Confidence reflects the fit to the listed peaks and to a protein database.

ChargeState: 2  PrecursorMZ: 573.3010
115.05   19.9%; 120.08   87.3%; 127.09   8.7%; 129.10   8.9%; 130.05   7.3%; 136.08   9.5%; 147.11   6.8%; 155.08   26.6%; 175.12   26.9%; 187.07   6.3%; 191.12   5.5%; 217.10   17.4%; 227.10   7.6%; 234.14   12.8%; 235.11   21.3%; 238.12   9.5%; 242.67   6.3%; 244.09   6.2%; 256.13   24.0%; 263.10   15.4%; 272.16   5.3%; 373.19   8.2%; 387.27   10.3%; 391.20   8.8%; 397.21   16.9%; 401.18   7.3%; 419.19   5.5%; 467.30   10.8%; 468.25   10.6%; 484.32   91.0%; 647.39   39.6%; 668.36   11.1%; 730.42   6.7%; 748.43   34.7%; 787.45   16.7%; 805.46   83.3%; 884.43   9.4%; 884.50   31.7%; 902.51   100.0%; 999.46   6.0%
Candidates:
1. GGEPGTYPLVR | 0.99
Modifications: none | Elemental formula: C51H80N14O16 | Calculated mass: 1144.5877 Da | Matched intensity: 68% | Stretches of unproven order: L9-V10
Peaks accounted for: 175.12 = y1, 387.27 = y3, 484.32 = y4, 647.39 = y5, 748.43 = y6, 805.46 = y7, 902.51 = y8, 115.05 = b2, 244.09 = b3, 467.30 = y4-NH3, 730.42 = y6-H2O, 787.45 = y7-H2O, 884.50 = y8-H2O, 127.09 = int(PG-CO), 155.08 = int(PG), 187.07 = int(GE), 227.10 = int(EP), 238.12 = int(PGT-H2O), 256.13 = int(PGT), 419.19 = int(PGTY), 136.08 = Imm-Y

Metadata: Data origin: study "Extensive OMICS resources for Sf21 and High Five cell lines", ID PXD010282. Species in the dataset: Spodoptera frugiperda and Trichoplusia ni. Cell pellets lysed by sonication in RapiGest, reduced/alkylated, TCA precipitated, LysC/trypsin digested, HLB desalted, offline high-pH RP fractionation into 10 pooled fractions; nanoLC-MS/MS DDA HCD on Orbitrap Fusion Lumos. Experimental condition: strain: Sf21; material: cells; extract: tryptic peptides, high pH reversed-phase prefractionated; method: MaxQuant Andromeda peak list, HCD FTMS. Digestion: trypsin. Note that fragments of known charge are reported as if singly charged.